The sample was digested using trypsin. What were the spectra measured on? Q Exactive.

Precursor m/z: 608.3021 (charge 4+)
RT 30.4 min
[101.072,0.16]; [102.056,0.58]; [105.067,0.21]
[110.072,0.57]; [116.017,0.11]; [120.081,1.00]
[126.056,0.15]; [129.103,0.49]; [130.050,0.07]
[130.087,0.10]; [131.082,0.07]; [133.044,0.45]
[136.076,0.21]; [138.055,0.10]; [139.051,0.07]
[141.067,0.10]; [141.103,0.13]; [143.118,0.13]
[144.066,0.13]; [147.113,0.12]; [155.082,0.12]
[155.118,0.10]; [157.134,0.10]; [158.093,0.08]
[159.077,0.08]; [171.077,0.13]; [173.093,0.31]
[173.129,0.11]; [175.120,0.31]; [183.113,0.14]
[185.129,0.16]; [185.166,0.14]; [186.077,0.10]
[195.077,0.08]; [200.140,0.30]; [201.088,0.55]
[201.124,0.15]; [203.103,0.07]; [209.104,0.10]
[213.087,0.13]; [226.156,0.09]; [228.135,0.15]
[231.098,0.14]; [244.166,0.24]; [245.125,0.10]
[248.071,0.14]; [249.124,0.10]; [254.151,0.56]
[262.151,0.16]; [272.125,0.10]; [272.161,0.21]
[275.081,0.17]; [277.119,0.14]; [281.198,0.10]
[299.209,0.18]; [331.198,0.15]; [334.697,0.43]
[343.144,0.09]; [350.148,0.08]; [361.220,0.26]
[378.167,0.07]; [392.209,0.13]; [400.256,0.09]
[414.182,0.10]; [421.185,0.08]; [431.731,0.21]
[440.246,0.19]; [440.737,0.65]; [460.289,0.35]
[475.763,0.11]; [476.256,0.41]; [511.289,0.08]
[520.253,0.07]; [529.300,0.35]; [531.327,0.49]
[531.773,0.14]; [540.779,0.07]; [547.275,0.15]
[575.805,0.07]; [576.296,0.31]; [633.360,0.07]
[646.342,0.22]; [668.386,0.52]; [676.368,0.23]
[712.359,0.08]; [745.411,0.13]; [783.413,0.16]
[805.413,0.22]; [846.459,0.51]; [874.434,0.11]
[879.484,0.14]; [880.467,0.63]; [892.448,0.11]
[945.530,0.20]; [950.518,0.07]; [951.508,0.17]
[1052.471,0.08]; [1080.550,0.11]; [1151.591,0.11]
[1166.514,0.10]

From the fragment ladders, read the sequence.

The precursor m/z of 608.3021 at charge 4+ translates to a neutral mass of 2429.179 Da.

y series from the C-terminal end, starting value H2O + H+ (19.018):
y1 175.120: +156.102 = R
y2 262.151: +87.031 = S
y3 361.220: +99.069 = V
y4 460.289: +99.069 = V
y5 531.327: +71.038 = A
y6 668.386: +137.059 = H
y7 783.413: +115.027 = perhaps D
y8 880.467: +97.054 = P
y9 951.508: +71.041 = A
y10 1080.550: +129.042 = E
y11 1151.591: +71.041 = A
Whole peptide (MH+) minus the last y ion: 1278.60 = a gap, left open

Reading the b ions from the N-terminus, with a proton (1.007) as the start:
b2 200.140: +199.133 = a mass that would fit A + K
b3 299.209: +99.069 = V
b4 400.256: +101.047 = T
b5 529.300: +129.044 = E
b6 676.368: +147.068 = F
b7 805.413: +129.045 = E
b8 892.448: +87.035 = S
b9 1052.471: +160.023 = C(+57.02)
b10 1166.514: +114.043 = N

Joining the ladders at b 1166.514 and y 1151.591: 113.09 = L/I

Reading, N- to C-terminus: <199.133>VTEFESC[Carbamidomethyl]NLAEAP<115.027>HAVVSR (unresolved stretches are given as masses). L stands for leucine or isoleucine, which have the same mass.

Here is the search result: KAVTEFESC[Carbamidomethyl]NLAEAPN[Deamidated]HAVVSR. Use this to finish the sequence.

199.133: KA, 199.132 by calculation
115.027: N[Deamidated], 115.027 by calculation
The peptide's calculated mass is 2429.165 Da.

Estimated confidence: 99%
What each peak is: imm. E 102.056 | imm. H 110.072 | imm. F 120.081 | imm. C(cam) 133.044 | b3-H2O²⁺ 141.103 | LA-CO internal 157.134 | y1-NH3 158.093 | AE-CO internal 173.093 | VT-CO internal 173.129 | y1 175.120 | b2-NH3 183.113 | LA internal 185.129 | b2 200.140 | AE internal 201.088 | VT internal 201.124 | TE-CO internal 203.103 | HA internal 209.104 | PN[Deamidated] internal 213.087 | NL internal 228.135 | TE internal 231.098 | y2-NH3 245.125 | SC[Carbamidomethyl] internal 248.071 | EF-CO internal 249.124 | AVT-H2O internal 254.151 | y2 262.151 | AEA internal 272.125 | AVT internal 272.161 | C[Carbamidomethyl]N internal 275.081 | EF internal 277.119 | b3-H2O 281.198 | b3 299.209 | y6²⁺ 334.697 | PN[Deamidated]H internal 350.148 | y3 361.220 | TEF internal 378.167 | y7²⁺ 392.209 | b4 400.256 | APN[Deamidated]H internal 421.185 | y8-H2O²⁺ 431.731 | y8²⁺ 440.737 | y4 460.289 | y9²⁺ 476.256 | b5-H2O 511.289 | PN[Deamidated]HAV internal 520.253 | b5 529.300 | y5 531.327 | y10-H2O²⁺ 531.773 | y10²⁺ 540.779 | y11²⁺ 576.296 | y6 668.386 | b6 676.368 | y7 783.413 | b7 805.413 | b8-H2O 874.434 | y8 880.467 | b8 892.448 | y9 951.508 | b9 1052.471 | y10 1080.550 | y11 1151.591 | b10 1166.514